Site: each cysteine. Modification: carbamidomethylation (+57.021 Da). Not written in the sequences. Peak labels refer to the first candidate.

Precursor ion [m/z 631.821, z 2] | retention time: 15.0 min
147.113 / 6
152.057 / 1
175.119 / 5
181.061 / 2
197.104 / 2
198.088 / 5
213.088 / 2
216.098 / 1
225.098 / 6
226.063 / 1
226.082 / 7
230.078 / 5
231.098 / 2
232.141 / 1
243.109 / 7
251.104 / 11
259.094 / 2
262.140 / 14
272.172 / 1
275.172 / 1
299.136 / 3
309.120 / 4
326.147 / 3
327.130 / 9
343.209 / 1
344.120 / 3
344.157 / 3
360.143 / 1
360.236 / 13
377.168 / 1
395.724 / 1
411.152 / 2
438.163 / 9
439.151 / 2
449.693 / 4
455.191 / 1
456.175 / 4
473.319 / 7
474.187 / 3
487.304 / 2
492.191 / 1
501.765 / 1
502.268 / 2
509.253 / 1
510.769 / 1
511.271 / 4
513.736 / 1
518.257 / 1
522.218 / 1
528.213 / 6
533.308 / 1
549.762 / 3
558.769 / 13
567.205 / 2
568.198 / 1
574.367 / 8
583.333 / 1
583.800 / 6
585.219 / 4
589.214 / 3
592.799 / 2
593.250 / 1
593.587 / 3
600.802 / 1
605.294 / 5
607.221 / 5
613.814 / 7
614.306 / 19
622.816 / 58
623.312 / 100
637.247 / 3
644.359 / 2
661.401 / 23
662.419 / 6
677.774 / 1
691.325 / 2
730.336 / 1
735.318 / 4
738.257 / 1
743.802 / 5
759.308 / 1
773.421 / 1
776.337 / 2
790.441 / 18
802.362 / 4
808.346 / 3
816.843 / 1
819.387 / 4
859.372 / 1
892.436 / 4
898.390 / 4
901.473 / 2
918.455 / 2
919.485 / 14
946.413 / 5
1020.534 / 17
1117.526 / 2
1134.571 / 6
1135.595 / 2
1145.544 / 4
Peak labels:
147.113  y1
198.088  NT-H2O internal
213.088  TE-H2O internal
216.098  NT internal
225.098  b2-H2O
226.082  b2-NH3
231.098  TE internal
243.109  b2
259.094  EE internal
326.147  b3-H2O
327.130  b3-NH3
343.209  y3-NH3
344.157  b3
360.143  TEE internal
360.236  y3
395.724  y7²⁺
455.191  b4-H2O
456.175  b4-NH3
473.319  y4
501.765  y9-H2O²⁺
502.268  y9-H2O²⁺ iso1
510.769  y9²⁺
549.762  b10-H2O²⁺
558.769  b10²⁺
574.367  y5
585.219  b5-NH3
622.816  precursor-H2O²⁺
623.312  precursor-NH3²⁺
661.401  y6
773.421  y7-NH3
790.441  y7
901.473  y8-H2O
919.485  y8
1020.534  y9
1134.571  y10
First choice: QNTEESTIGRK
Match confidence: confident, 99%
Mods: none
Formula: C50H87N17O21
Bonds covered: 9 of 10
Protein's organism: Homo sapiens
Order taken from the database: G9-R10

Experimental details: Species of origin: Homo sapiens. Digestion protease: trypsin. The experiment used HCD for fragmentation.